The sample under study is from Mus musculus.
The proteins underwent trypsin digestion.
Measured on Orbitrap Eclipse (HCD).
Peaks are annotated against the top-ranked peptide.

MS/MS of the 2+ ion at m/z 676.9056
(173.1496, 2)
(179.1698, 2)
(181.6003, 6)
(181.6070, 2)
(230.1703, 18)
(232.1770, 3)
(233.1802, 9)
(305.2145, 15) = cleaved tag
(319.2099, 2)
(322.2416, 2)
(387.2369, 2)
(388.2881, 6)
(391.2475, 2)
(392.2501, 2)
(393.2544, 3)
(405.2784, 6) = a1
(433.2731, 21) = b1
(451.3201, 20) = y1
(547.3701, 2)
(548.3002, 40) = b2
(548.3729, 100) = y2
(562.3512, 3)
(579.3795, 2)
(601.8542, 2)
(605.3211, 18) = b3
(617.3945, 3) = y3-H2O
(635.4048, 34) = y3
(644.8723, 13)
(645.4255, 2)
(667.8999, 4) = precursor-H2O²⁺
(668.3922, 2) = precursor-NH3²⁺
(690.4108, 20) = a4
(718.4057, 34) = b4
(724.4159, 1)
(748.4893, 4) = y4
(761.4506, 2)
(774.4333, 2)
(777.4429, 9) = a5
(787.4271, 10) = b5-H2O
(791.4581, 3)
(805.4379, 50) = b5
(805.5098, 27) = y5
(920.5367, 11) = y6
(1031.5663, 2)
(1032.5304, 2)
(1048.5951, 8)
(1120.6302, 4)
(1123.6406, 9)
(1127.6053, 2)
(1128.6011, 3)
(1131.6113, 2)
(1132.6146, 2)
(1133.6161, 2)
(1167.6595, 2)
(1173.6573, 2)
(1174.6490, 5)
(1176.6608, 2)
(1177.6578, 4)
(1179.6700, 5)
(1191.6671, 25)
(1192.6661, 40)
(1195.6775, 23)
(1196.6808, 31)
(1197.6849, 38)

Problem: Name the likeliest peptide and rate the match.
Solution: (tmtpro)-QDGLSPK(tmtpro) (98%)